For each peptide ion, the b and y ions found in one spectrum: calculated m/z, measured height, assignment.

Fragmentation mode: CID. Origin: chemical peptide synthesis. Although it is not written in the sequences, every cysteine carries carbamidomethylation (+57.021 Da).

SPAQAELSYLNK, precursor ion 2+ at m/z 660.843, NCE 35
185.092; 0.2 (b2) | 256.129; 10.7 (b3) | 261.156; 12.4 (y2) | 369.213; 0.6 (y6++) | 374.240; 11.4 (y3) | 384.188; 19.0 (b4) | 455.225; 14.1 (b5) | 469.253; 0.5 (y8++)
533.282; 2.7 (y9++) | 537.303; 30.0 (y4) | 568.801; 13.5 (y10++) | 584.267; 13.0 (b6) | 617.327; 31.6 (y11++) | 624.335; 46.1 (y5) | 697.352; 15.4 (b7) | 737.419; 37.9 (y6)
784.384; 8.6 (b8) | 866.462; 62.5 (y7) | 937.499; 100.0 (y8) | 947.447; 8.2 (b9) | 1060.531; 13.5 (b10) | 1065.557; 28.0 (y9) | 1136.595; 21.4 (y10) | 1174.574; 7.1 (b11)
1233.647; 0.3 (y11)

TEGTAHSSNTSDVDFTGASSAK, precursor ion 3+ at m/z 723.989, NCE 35
218.150; 0.8 (y2) | 231.098; 2.9 (b2) | 232.129; 0.3 (y5++) | 288.119; 0.8 (b3) | 299.135; 0.2 (b6++) | 305.182; 4.6 (y3) | 311.164; 0.1 (y7++) | 342.651; 0.1 (b7++)
384.698; 1.2 (y8++) | 386.167; 0.1 (b8++) | 389.167; 0.7 (b4) | 392.214; 9.6 (y4) | 442.211; 0.9 (y9++) | 443.188; 0.6 (b9++) | 460.204; 0.5 (b5) | 463.251; 6.6 (y5)
491.746; 2.1 (y10++) | 493.712; 2.8 (b10++) | 520.273; 48.9 (y6) | 537.228; 5.5 (b11++) | 549.259; 1.5 (y11++) | 592.775; 3.6 (y12++) | 594.742; 45.5 (b12++) | 597.263; 2.5 (b6)
621.320; 47.3 (y7) | 643.299; 3.3 (y13++) | 644.276; 28.5 (b13++) | 684.295; 6.4 (b7) | 700.320; 2.1 (y14++) | 701.789; 64.9 (b14++) | 743.836; 1.0 (y15++) | 768.389; 43.4 (y8)
771.327; 2.6 (b8) | 775.324; 25.7 (b15++) | 787.352; 1.9 (y16++) | 825.848; 34.2 (b16++) | 855.882; 1.9 (y17++) | 883.416; 100.0 (y9) | 885.370; 13.2 (b9) | 889.877; 13.2 (b18++)
891.400; 4.9 (y18++) | 933.393; 13.9 (b19++) | 941.924; 1.2 (y19++) | 970.435; 38.0 (y20++) | 976.909; 3.2 (b20++) | 982.484; 21.1 (y10) | 986.417; 5.3 (b10) | 1034.956; 0.5 (y21++)
1073.449; 3.3 (b11) | 1097.511; 17.0 (y11) | 1184.543; 5.5 (y12) | 1188.476; 8.8 (b12) | 1285.591; 0.5 (y13) | 1287.545; 1.9 (b13) | 1399.634; 0.1 (y14) | 1402.572; 1.7 (b14)
1549.640; 0.1 (b15) | 1573.698; 0.1 (y16)

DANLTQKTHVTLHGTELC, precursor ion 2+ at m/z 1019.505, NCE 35
292.133; 0.8 (y2) | 301.114; 1.6 (b3) | 414.198; 1.8 (b4) | 421.175; 0.5 (y3) | 505.257; 0.4 (b9++) | 515.246; 2.9 (b5) | 515.255; 2.9 (y9++) | 522.223; 0.9 (y4)
579.244; 4.1 (y5) | 605.315; 0.4 (b11++) | 634.309; 0.7 (y11++) | 643.305; 2.4 (b6) | 698.356; 4.7 (y12++) | 716.303; 28.2 (y6) | 730.386; 10.6 (b13++) | 758.897; 1.8 (b14++)
762.385; 1.6 (y13++) | 771.400; 3.1 (b7) | 812.909; 4.4 (y14++) | 829.387; 11.2 (y7) | 869.451; 1.4 (y15++) | 872.447; 9.9 (b8) | 873.942; 17.7 (b16++) | 926.473; 5.2 (y16++)
930.484; 100.0 (b17++) | 961.991; 3.3 (y17++) | 1009.506; 2.9 (b9) | 1029.503; 3.6 (y9)

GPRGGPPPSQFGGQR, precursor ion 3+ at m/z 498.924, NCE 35
152.092; 0.2 (y2++) | 155.081; 0.5 (b2) | 156.095; 0.1 (b3++) | 175.119; 2.2 (y1) | 184.606; 0.1 (b4++) | 209.114; 0.3 (y4++) | 213.116; 0.7 (b5++) | 261.643; 34.1 (b6++)
282.648; 4.2 (y5++) | 303.178; 1.5 (y2) | 310.169; 71.8 (b7++) | 311.183; 2.7 (b3) | 346.677; 6.5 (y6++) | 358.696; 22.2 (b8++) | 360.199; 10.0 (y3) | 368.204; 2.8 (b4)
390.193; 0.9 (y7++) | 402.212; 24.7 (b9++) | 417.220; 49.1 (y4) | 425.226; 7.3 (b5) | 438.720; 6.1 (y8++) | 466.241; 36.5 (b10++) | 487.246; 100.0 (y9++) | 522.278; 15.7 (b6)
535.773; 4.3 (y10++) | 539.775; 62.4 (b11++) | 564.283; 50.8 (y11++) | 564.289; 50.8 (y5) | 568.286; 10.5 (b12++) | 592.794; 1.6 (y12++) | 596.797; 1.6 (b13++) | 619.331; 5.1 (b7)
660.826; 5.5 (b14++) | 692.347; 13.3 (y6) | 716.384; 0.1 (b8) | 719.371; 1.2 (y14++) | 779.379; 16.5 (y7) | 803.416; 5.7 (b9) | 876.432; 21.4 (y8) | 931.474; 3.3 (b10)
973.485; 1.4 (y9)

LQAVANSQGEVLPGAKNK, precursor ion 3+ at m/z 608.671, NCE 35
195.129; 0.1 (y3++) | 242.150; 6.6 (b2) | 259.158; 0.5 (y5++) | 261.156; 0.5 (y2) | 307.685; 1.5 (y6++) | 313.187; 3.0 (b3) | 364.227; 0.5 (y7++) | 389.251; 0.9 (y3)
412.255; 2.1 (b4) | 460.288; 0.5 (y4) | 483.293; 1.3 (b5) | 517.309; 1.0 (y5) | 570.822; 3.8 (y11++) | 597.336; 11.9 (b6) | 614.338; 3.0 (y12++) | 614.362; 3.0 (y6)
671.360; 5.2 (y13++) | 684.367; 0.5 (b7) | 706.878; 22.9 (y14++) | 727.446; 1.7 (y7) | 756.412; 12.9 (y15++) | 782.428; 1.2 (b16++) | 791.931; 100.0 (y16++) | 812.426; 0.8 (b8)
826.515; 1.3 (y8) | 839.450; 1.0 (b17++) | 855.960; 2.2 (y17++) | 869.448; 2.1 (b9) | 955.557; 0.5 (y9) | 998.490; 1.3 (b10) | 1012.579; 0.3 (y10) | 1097.559; 0.9 (b11)
1140.637; 0.1 (y11) | 1210.643; 0.4 (b12) | 1227.669; 0.1 (y12)

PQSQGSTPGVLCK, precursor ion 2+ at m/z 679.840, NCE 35
226.119; 23.4 (b2) | 307.143; 25.4 (y2) | 313.151; 11.7 (b3) | 337.189; 1.7 (y6++) | 420.228; 40.5 (y3) | 431.229; 2.0 (y8++) | 441.209; 11.5 (b4) | 498.231; 2.8 (b5)
519.296; 5.2 (y4) | 567.285; 9.8 (y11++) | 576.317; 7.7 (y5) | 585.263; 5.8 (b6) | 631.314; 9.2 (y12++) | 673.370; 83.1 (y6) | 686.310; 1.1 (b7) | 774.418; 20.3 (y7)
783.363; 1.1 (b8) | 840.385; 2.2 (b9) | 861.450; 15.9 (y8) | 918.471; 57.6 (y9) | 939.453; 21.3 (b10) | 1046.530; 12.4 (y10) | 1052.537; 21.9 (b11) | 1133.562; 100.0 (y11)
1212.568; 10.4 (b12) | 1261.620; 0.6 (y12)

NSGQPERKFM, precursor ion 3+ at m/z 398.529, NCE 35
150.058; 2.0 (y1) | 202.082; 11.4 (b2) | 213.114; 1.4 (y3++) | 259.104; 2.0 (b3) | 291.165; 4.6 (y4++) | 297.127; 3.7 (y2) | 385.183; 2.3 (b7++) | 387.162; 100.0 (b4)
404.213; 32.5 (y6++) | 425.222; 1.1 (y3) | 449.230; 1.2 (b8++) | 468.242; 10.3 (y7++) | 484.215; 1.3 (b5) | 496.753; 83.4 (y8++) | 522.765; 13.6 (b9++) | 540.269; 44.0 (y9++)
581.323; 2.7 (y4) | 613.258; 1.1 (b6) | 710.365; 0.4 (y5) | 807.418; 1.2 (y6)

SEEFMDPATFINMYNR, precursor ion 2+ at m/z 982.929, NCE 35
289.162; 2.0 (y2) | 346.124; 5.4 (b3) | 452.225; 11.5 (y3) | 493.193; 6.8 (b4) | 565.277; 0.7 (y9++) | 583.266; 9.8 (y4) | 613.803; 2.2 (y10++) | 624.233; 8.9 (b5)
671.316; 1.5 (y11++) | 697.309; 43.1 (y5) | 739.260; 30.4 (b6) | 810.371; 31.6 (y13++) | 810.393; 31.6 (y6) | 836.313; 2.0 (b7) | 874.892; 12.9 (y14++) | 907.350; 12.8 (b8)
939.413; 3.4 (y15++) | 957.461; 28.2 (y7) | 1008.398; 13.7 (b9) | 1058.509; 18.4 (y8) | 1129.546; 4.6 (y9) | 1155.466; 9.5 (b10) | 1226.599; 100.0 (y10) | 1268.550; 22.0 (b11)
1341.626; 40.0 (y11) | 1382.593; 4.5 (b12) | 1472.666; 10.7 (y12) | 1513.634; 8.7 (b13) | 1619.734; 2.8 (y13) | 1676.697; 3.7 (b14) | 1748.777; 0.3 (y14) | 1790.740; 1.7 (b15)

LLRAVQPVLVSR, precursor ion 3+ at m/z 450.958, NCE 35
175.119; 0.6 (y1) | 181.113; 0.2 (y3++) | 192.142; 0.1 (b3++) | 227.175; 1.2 (b2) | 237.655; 3.4 (y4++) | 262.151; 4.8 (y2) | 277.195; 2.1 (b5++) | 287.190; 0.2 (y5++)
335.716; 100.0 (y6++) | 341.224; 75.6 (b6++) | 361.219; 21.7 (y3) | 383.277; 3.2 (b3) | 389.750; 22.7 (b7++) | 399.745; 2.2 (y7++) | 439.285; 82.5 (b8++) | 454.314; 0.2 (b4)
474.303; 71.3 (y4) | 495.827; 33.3 (b9++) | 545.361; 3.2 (b10++) | 553.382; 5.5 (b5) | 562.849; 4.2 (y10++) | 573.372; 5.4 (y5) | 588.877; 0.9 (b11++) | 619.391; 1.6 (y11++)
670.425; 68.8 (y6) | 681.441; 44.4 (b6) | 778.493; 0.1 (b7) | 798.483; 0.6 (y7) | 877.562; 2.4 (b8) | 990.646; 0.2 (b9)